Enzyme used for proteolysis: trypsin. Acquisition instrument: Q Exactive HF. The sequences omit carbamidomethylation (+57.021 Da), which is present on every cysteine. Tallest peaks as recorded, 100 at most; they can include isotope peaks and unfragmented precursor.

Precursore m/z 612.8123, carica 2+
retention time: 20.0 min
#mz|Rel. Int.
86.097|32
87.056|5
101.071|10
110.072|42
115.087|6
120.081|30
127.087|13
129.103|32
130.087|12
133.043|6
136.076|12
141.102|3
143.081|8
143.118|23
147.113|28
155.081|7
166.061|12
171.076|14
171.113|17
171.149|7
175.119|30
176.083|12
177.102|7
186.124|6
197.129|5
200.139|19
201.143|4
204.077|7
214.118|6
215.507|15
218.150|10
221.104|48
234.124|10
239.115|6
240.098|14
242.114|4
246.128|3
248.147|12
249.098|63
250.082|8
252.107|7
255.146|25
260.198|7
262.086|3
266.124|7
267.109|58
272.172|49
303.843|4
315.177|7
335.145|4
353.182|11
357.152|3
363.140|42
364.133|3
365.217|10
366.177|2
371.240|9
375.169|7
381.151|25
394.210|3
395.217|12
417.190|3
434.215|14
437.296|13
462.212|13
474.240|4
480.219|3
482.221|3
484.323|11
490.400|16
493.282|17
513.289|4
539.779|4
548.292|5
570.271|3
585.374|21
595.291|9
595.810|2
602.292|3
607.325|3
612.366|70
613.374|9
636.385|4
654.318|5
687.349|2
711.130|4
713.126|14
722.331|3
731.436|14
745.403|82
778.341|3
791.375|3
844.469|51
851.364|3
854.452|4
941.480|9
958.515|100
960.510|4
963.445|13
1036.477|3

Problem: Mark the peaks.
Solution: y8 958.52, y6 745.40, b2-18 249.10, b2 267.11, y7 844.47, y2 272.17, H immonium 110.07, b3-18 363.14, L/I immonium 86.10, y1 175.12, b3 381.15, y2-17 255.15, y5 585.37, b4-18 462.21, y4 484.32, y3 371.24, y8-17 941.48, HN internal 252.11, CTL internal 375.17, C(cam) immonium 133.04, NV internal 214.12, NV-28 internal 186.12, a2 239.12, VP internal 197.13, N immonium 87.06, y9(2+) 548.29, VCTL internal 474.24, y9-17(2+) 539.78, b4 480.22, CT internal 262.09

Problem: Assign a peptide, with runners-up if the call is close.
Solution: EHNVCTLVPR (very strong, 99%)